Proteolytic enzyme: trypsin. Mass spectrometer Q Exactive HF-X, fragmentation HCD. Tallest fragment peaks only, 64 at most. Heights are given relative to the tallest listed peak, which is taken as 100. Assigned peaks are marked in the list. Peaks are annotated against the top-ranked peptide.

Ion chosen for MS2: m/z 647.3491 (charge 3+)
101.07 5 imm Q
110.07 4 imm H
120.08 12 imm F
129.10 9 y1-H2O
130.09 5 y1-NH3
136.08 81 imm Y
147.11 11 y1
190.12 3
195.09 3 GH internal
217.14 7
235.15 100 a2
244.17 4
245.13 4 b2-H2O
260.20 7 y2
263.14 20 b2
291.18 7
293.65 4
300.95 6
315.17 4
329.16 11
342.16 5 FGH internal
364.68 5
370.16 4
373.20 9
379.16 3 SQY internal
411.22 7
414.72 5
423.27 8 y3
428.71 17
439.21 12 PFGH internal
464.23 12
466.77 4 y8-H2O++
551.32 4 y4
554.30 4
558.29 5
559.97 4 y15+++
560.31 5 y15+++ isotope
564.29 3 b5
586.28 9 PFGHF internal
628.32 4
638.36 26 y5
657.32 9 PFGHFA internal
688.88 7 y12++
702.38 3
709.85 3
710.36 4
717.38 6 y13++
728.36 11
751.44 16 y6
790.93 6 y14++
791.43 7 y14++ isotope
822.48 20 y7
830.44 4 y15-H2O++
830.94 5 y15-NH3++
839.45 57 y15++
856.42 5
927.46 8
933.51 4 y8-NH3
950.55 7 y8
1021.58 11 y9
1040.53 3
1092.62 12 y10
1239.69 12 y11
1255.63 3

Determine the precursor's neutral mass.
Result 1939.025 Da; calc: (m/z − 1.00728) × 3.

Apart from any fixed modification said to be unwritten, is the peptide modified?
Modifications to report: none.

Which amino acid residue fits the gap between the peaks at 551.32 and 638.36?
gap=87.04; residue=serine (S); residue mass=87.03

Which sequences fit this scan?
YVPFGHFAAQALSQYLK, 99%